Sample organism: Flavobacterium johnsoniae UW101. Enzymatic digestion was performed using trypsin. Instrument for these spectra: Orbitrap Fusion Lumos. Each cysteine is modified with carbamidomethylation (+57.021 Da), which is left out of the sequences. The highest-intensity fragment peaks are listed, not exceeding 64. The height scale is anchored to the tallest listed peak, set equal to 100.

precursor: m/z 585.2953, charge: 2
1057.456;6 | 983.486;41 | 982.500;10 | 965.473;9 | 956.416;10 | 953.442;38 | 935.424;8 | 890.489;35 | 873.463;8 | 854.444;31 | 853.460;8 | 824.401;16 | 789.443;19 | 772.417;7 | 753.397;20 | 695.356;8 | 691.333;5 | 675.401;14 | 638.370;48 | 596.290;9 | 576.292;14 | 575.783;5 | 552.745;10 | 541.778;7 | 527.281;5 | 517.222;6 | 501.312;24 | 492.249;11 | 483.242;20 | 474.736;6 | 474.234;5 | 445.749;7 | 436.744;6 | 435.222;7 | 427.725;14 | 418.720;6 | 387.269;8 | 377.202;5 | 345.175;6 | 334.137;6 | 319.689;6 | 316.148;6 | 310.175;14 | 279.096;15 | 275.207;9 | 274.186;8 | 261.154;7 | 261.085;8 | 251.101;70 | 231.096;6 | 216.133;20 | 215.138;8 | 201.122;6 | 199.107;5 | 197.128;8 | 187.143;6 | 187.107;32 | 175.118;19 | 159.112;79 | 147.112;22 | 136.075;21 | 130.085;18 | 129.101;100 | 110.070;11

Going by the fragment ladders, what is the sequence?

Since the precursor at m/z 585.2953 has charge 2+, its neutral mass is 1168.576 Da.

The y-ion series, read from the C-terminus, with a start of 19.018 (water plus a proton):
y1 175.118: +156.100 = R
y2 274.186: +99.068 = V
y3 387.269: +113.083 = L/I
y4 501.312: +114.043 = N
y5 638.370: +137.058 = H
y6 753.397: +115.027 = a mass that would fit D
y7 854.444: +101.047 = T
y8 983.486: +129.042 = E
Step from the final y ion to the whole peptide (MH+): 186.10 = a gap that could be W, or S + V

b ions: N-terminus first, starting mass one proton (1.007):
b2 187.107: +186.100 = a gap that could be S + V
b3 316.148: +129.041 = E

That gives <gap 186.100>ET<gap 115.027>HNLVR; these steps do not settle the rest. Any L could be I.

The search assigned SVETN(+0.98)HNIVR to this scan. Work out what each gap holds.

The gap of 186.100 is SV, calculated 186.100.
The gap of 115.027 is N(+0.98), calculated 115.027.
Calculated mass 1168.584 Da; observed 1168.576 Da.

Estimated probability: 99%
Assigned peaks: imm(H) 110.070 | a2 159.112 | y1 175.118 | b2 187.107 | int ET 231.096 | y2 274.186 | b3 316.148 | y5(2+) 319.689 | y6(2+) 377.202 | y3 387.269 | y7-H2O(2+) 418.720 | y7(2+) 427.725 | y8-H2O(2+) 483.242 | y8(2+) 492.249 | y4 501.312 | y9(2+) 541.778 | prec-H2O(2+) 576.292 | y5 638.370 | y6 753.397 | y7 854.444 | y8-H2O 965.473 | y8 983.486